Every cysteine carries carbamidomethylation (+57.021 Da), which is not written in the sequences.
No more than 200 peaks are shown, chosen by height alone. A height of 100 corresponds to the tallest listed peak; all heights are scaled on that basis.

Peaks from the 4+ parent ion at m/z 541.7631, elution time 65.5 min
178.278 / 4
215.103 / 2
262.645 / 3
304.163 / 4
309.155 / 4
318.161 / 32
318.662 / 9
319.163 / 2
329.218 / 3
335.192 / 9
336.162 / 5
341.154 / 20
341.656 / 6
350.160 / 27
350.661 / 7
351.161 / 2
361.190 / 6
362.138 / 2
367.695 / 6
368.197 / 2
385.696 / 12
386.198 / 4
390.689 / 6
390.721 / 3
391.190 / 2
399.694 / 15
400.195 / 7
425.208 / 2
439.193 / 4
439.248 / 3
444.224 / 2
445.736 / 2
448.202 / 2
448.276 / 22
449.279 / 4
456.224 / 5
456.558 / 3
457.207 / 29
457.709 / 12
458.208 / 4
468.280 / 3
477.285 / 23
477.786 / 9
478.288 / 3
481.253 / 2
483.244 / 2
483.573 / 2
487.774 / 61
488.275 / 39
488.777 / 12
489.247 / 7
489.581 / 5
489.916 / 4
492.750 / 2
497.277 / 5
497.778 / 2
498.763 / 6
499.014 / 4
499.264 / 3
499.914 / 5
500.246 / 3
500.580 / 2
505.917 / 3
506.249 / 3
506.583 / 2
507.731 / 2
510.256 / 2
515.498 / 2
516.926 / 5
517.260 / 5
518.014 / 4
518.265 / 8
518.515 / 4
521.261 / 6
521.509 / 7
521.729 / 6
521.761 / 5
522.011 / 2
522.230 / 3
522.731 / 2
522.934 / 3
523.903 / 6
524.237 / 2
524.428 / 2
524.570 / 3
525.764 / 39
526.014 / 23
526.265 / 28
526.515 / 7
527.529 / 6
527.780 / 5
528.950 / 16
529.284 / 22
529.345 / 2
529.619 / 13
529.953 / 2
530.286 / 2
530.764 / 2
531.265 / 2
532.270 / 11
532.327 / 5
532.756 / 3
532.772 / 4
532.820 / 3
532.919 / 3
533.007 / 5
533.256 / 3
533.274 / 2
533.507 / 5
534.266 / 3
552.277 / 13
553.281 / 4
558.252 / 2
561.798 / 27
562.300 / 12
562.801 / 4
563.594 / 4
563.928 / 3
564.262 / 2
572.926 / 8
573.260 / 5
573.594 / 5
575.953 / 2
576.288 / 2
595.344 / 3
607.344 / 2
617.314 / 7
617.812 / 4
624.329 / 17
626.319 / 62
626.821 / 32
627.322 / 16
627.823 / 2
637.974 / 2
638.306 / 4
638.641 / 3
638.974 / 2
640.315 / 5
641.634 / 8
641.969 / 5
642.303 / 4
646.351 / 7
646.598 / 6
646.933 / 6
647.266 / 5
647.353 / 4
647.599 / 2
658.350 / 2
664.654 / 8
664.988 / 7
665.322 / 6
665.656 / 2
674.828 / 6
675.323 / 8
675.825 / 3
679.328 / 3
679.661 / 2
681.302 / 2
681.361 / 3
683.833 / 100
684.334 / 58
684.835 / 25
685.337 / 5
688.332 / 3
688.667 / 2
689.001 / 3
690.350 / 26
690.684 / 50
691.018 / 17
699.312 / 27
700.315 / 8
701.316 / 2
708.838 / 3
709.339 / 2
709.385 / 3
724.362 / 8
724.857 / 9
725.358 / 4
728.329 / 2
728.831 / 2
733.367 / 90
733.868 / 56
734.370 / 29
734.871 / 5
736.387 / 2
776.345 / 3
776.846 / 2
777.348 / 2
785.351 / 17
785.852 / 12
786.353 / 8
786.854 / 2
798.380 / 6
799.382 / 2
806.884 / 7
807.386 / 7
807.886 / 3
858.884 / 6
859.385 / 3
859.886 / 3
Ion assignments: y3 335.192, y4 448.276, y5 595.344, y6 709.385, y8++ 497.277, y9++ 561.798, y10++ 626.319, y11++ 683.833, y11+++ 456.224, y12++ 733.367, y12+++ 489.247, y13++ 806.884, y14+++ 575.953, y16+++ 664.654, y17+++ 688.332, b4 439.193, b5 552.277, b6 699.312, b6++ 350.160, b7 798.380, b7++ 399.694, b8++ 457.207, b9++ 521.729, b12++ 728.329, b13++ 785.351, b13+++ 523.903, b14++ 858.884, b14+++ 572.926, y10-H2O++ 617.314, y11-H2O++ 674.828, y11-NH3++ 675.323, y12-H2O++ 724.362, y12-NH3++ 724.857, b5-H2O 534.266, b6-H2O 681.302, b6-H2O++ 341.154, b7-H2O++ 390.689, b8-H2O++ 448.202, b13-H2O++ 776.345, prec-CH4SO++++ 525.764, internal VD 215.103, internal M(+15.99)VD 362.138, b6-H2O++ 13C 341.656, b6++ 13C 350.661, b6++ 13C2 351.161, b7-H2O++ 13C 391.190, b7++ 13C 400.195, y4 13C 449.279, y11+++ 13C 456.558, b8++ 13C 457.709, b8++ 13C2 458.208, y12+++ 13C 489.581, y12+++ 13C2 489.916, y8++ 13C 497.778, b9++ 13C 522.230, b9++ 13C2 522.731, b13+++ 13C 524.237, b13+++ 13C2 524.570, prec-CH4SO++++ 13C 526.014, prec-CH4SO++++ 13C2 526.265, prec-CH4SO++++ 13C3 526.515, b5 13C 553.281, y9++ 13C 562.300, y9++ 13C2 562.801, b14+++ 13C 573.260, b14+++ 13C2 573.594, y14+++ 13C 576.288, y10-H2O++ 13C 617.812, y10++ 13C 626.821, y10++ 13C2 627.322, y10++ 13C3 627.823, y16+++ 13C 664.988, y16+++ 13C2 665.322, y16+++ 13C3 665.656, y11-NH3++ 13C 675.825, y11++ 13C 684.334, y11++ 13C2 684.835, y11++ 13C3 685.337, y17+++ 13C 688.667, y17+++ 13C2 689.001, b6 13C 700.315, b6 13C2 701.316, y12-NH3++ 13C 725.358, b12++ 13C 728.831, y12++ 13C 733.868, y12++ 13C2 734.370, y12++ 13C3 734.871, b13-H2O++ 13C 776.846, b13-H2O++ 13C2 777.348, b13++ 13C 785.852, b13++ 13C2 786.353, b13++ 13C3 786.854, b7 13C 799.382, y13++ 13C 807.386, y13++ 13C2 807.886, b14++ 13C 859.385, b14++ 13C2 859.886
Putative IDs:
1. TAHEIM(+15.99)VDEERQNFLSTK [0.99]
PTMs: oxidation on M6; Calculated monoisotopic mass: 2163.0266 Da; Error: -1.5 ppm; Share of listed intensity explained: 63%; Bonds covered: 13 of 17; Species: Mus musculus; Precursor neutral mass: 2163.023 Da

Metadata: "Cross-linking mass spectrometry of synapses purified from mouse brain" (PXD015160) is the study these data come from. The sample comes from Mus musculus. Sample conditions: material: hippocampal synaptosomes; treatment: DSSO cross-linking. The protease used was trypsin. Acquired on LTQ Orbitrap with CID.